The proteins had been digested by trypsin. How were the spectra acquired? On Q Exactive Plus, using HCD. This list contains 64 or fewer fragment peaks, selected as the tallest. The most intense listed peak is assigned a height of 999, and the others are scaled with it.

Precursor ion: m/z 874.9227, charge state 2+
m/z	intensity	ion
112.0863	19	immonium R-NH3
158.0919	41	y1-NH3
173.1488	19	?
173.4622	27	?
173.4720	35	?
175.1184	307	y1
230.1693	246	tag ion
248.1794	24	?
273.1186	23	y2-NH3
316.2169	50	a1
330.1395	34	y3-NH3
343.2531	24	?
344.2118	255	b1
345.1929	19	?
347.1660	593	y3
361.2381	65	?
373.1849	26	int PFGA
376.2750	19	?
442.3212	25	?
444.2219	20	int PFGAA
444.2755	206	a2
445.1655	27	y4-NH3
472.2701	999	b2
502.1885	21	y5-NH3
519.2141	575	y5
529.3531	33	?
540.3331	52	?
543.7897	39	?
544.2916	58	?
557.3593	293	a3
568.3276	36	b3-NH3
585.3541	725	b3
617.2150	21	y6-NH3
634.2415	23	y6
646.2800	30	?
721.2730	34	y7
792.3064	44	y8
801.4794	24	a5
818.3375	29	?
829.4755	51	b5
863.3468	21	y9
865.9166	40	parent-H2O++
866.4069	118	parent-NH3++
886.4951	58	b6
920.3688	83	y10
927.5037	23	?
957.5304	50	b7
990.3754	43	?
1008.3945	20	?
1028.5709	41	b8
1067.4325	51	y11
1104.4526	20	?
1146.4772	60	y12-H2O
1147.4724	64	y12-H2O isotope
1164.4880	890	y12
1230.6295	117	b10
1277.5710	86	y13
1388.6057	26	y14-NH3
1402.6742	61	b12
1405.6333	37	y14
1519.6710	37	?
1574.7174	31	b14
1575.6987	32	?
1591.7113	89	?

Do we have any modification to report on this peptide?
Yes, a TMT 6/10/11-plex tag on the N-terminus.

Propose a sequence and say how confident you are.
1) (tmt)-NQIPFGAASDGDGDR (99%)

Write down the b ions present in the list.
b1, b2, b3, b5, b6, b7, b8, b10, b12 and b14.

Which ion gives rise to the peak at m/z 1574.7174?
The ion b14 gives the peak at m/z 1574.7174; it corresponds to the first 14 residues (NQIPFGAASDGDGD), charge 1+.